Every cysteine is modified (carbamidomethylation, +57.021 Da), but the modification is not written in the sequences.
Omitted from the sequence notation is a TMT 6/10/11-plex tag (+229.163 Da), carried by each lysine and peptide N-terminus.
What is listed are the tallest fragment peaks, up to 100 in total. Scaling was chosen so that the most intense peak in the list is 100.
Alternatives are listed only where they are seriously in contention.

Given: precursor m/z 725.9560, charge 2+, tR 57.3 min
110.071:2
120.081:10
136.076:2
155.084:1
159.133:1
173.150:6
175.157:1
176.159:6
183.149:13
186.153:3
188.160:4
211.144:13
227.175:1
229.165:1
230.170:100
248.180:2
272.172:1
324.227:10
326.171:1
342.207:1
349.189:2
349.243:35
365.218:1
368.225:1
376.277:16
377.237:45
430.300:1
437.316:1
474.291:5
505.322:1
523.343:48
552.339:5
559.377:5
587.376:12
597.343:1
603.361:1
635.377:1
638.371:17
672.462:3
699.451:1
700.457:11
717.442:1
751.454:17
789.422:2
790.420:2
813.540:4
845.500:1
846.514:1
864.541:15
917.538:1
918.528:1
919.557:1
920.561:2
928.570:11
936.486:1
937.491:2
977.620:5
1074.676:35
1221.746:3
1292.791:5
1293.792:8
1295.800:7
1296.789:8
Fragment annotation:
| m/z | ion |
|---|---|
| 376.28 | y1 +K |
| 523.34 | y2 +F |
| 638.37 | y3 +D |
| 751.45 | y4 +L |
| 864.54 | y5 +L |
| 977.62 | y6 +I |
| 1074.68 | y7 +P |
| 377.24 | b1 +F |
| 474.29 | b2 +P |
| 587.38 | b3 +I |
| 700.46 | b4 +L |
| 813.54 | b5 +L |
| 928.57 | b6 +D |
| 349.24 | a1 |
| 559.38 | a3 |
| 672.46 | a4 |
| 717.44 | prec-NH3^2 |
| 183.15 | internal PI-CO |
| 211.14 | internal PI |
| 227.18 | internal IL |
| 324.23 | internal PIL |
| 552.34 | internal PILLD |
| 120.08 | immonium F |
| 230.17 | cleaved tag |
Top hit: FPILLDFK
Match confidence: secure
Chemical formula: C67[13C]8H117N11[15N]2O15 | Calculated monoisotopic mass: 1449.9001 Da | Precursor error: -1.8 ppm | Bond coverage: 7 of 7 | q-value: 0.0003 | Precursor neutral mass: 1449.897 Da | Termini: one end was not made by the enzyme

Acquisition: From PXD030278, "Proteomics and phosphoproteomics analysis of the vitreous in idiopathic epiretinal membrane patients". The sample originates from Homo sapiens. Sample details: material: vitreous humor. The digestion used trypsin. Recorded with HCD fragmentation (instrument: Orbitrap Exploris 480).